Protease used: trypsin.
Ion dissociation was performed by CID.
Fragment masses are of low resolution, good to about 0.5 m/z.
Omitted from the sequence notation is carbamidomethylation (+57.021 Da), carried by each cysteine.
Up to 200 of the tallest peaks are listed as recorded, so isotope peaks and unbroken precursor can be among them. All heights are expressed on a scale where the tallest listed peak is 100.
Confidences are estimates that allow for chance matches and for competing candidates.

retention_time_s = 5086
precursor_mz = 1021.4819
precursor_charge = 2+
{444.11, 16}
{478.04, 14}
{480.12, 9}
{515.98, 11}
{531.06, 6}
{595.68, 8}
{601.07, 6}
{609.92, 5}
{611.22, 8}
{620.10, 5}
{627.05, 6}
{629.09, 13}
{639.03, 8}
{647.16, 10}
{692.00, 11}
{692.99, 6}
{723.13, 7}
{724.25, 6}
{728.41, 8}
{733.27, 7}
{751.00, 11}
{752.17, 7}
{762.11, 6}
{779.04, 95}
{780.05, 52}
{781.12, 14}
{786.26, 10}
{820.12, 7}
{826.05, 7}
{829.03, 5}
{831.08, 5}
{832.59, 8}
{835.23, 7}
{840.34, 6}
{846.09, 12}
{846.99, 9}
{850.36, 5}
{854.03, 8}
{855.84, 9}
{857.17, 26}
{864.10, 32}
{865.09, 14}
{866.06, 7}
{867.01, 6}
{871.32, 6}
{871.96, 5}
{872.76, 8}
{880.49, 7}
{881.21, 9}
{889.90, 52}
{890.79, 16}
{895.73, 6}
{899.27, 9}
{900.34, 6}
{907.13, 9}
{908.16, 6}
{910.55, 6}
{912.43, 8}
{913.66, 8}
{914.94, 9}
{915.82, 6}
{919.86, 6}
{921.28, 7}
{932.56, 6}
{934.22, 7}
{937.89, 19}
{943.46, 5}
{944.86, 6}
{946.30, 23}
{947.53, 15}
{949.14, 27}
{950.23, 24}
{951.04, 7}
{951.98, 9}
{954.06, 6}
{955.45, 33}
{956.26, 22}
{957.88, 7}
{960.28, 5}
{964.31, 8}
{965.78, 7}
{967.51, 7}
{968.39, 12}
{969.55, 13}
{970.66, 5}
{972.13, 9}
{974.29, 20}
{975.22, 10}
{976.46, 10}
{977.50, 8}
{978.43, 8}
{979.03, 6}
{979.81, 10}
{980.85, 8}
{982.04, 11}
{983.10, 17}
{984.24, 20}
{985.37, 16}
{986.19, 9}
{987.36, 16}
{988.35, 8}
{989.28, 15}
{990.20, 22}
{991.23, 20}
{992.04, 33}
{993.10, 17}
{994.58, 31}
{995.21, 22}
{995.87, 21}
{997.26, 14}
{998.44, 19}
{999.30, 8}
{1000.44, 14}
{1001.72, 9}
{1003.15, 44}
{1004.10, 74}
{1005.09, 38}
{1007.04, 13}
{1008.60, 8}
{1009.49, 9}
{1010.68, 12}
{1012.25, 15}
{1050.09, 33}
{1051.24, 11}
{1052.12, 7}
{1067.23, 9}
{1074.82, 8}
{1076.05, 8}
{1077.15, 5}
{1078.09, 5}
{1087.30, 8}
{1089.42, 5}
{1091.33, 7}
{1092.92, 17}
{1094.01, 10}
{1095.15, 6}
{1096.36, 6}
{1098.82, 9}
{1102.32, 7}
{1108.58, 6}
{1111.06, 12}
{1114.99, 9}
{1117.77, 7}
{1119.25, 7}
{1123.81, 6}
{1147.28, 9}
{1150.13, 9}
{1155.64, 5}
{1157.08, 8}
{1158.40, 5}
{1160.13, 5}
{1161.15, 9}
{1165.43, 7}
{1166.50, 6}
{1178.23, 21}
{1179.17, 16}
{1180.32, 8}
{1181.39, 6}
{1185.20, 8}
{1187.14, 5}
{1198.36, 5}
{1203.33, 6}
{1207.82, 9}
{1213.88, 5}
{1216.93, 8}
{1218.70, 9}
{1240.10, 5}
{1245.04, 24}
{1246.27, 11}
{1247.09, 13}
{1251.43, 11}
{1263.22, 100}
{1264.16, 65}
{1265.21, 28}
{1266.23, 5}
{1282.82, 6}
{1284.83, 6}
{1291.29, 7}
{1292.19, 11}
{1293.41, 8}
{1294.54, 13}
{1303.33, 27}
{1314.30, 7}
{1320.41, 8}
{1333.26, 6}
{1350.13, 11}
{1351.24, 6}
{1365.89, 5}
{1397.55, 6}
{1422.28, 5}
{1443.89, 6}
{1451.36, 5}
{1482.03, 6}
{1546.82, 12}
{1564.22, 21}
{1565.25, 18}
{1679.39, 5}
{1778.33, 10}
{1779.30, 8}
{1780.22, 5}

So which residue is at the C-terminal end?
The residue is asparagine (N).

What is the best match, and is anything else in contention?
TYPEEMIQTGISTIDVMN
Confidence: fairly high, 95%
Runners-up: -

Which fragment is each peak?
b11 at 1263.22, y7 at 779.04, b11 13C at 1264.16, y7 13C at 780.05, y10 at 1050.09, b8 at 992.04, b7 at 864.10, y9 at 949.14, y11 at 1178.23, b8 13C at 993.10, y11 13C at 1179.17, precursor-H2O 2+ at 1012.25, b7 13C at 865.09, y4 at 478.04, b7-H2O at 846.09, y6 at 692.00, y10 13C at 1051.24, b6 at 751.00, b10 at 1150.13, y12 at 1291.29, y7-NH3 at 762.11, y6 13C at 692.99, b12-NH3 at 1333.26, b13 at 1451.36, b5 at 620.10

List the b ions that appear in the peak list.
b5, b6, b7, b8, b10, b11 and b13.